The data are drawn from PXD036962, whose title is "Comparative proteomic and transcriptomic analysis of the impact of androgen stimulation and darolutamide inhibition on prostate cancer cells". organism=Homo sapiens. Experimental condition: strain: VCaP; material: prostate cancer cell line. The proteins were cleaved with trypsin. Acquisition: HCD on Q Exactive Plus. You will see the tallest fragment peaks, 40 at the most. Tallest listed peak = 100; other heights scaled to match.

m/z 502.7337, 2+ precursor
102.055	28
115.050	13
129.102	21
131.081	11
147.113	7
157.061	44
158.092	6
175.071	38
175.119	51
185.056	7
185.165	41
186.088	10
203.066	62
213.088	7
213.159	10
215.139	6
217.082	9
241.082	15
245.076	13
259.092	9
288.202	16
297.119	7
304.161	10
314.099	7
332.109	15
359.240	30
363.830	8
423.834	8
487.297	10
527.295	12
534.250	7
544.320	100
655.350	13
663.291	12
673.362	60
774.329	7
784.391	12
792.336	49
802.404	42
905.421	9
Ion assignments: 175.119 = y1 | 288.202 = y2 | 359.240 = y3 | 487.297 = y4 | 544.320 = y5 | 673.362 = y6 | 802.404 = y7 | 203.066 = b2 | 332.109 = b3 | 158.092 = y1-17 | 527.295 = y5-17 | 655.350 = y6-18 | 784.391 = y7-18 | 185.056 = b2-18 | 314.099 = b3-18 | 175.071 = a2 | 186.088 = internal GQ | 217.082 = internal DE-28 | 241.082 = internal EE-18 | 245.076 = internal DE | 259.092 = internal EE | 102.055 = imm. E
Plausible peptides:
#1 SDEEGQALR: 0.99
Modified residues: none | Chemical formula: C39H65N13O18 | Backbone bonds with an ion: 7 of 8 | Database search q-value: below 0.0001 | Observed mass: 1003.453 Da